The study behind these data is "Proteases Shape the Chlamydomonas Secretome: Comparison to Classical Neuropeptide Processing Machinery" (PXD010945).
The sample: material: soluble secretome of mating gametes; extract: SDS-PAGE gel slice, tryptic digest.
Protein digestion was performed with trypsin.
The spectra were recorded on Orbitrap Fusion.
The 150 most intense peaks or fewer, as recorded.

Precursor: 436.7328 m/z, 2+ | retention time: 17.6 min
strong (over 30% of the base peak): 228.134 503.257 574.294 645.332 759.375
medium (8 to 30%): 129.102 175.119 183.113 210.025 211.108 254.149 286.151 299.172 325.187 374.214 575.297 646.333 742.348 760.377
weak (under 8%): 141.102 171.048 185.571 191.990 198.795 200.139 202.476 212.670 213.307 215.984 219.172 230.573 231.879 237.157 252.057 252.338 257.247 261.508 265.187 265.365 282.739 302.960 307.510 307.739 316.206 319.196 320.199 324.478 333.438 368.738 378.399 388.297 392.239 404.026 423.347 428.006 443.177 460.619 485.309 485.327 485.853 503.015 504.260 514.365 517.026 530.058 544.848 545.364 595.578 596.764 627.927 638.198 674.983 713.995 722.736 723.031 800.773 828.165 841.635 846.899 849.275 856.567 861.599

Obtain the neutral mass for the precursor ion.
871.451 Da = 2 × (m/z − 1.00728).

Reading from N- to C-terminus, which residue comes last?
Arginine (R)

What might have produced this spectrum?
LNAAEAQR - 99%

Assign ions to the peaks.
175.12 -> y1 +R | 374.21 -> y3 +AQ | 503.26 -> y4 +E | 574.29 -> y5 +A | 645.33 -> y6 +A | 759.38 -> y7 +N | 228.13 -> b2 +LN | 299.17 -> b3 +A | 286.15 -> y2-NH3 | 742.35 -> y7-NH3 | 211.11 -> b2-NH3 | 200.14 -> a2 | 504.26 -> y4 M+1 | 575.30 -> y5 M+1 | 646.33 -> y6 M+1 | 760.38 -> y7 M+1

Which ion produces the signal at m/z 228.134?
Identity of m/z 228.134: b2 - the first 2 residues (LN), charge 1+.

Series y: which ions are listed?
y1, y3, y4, y5, y6 and y7.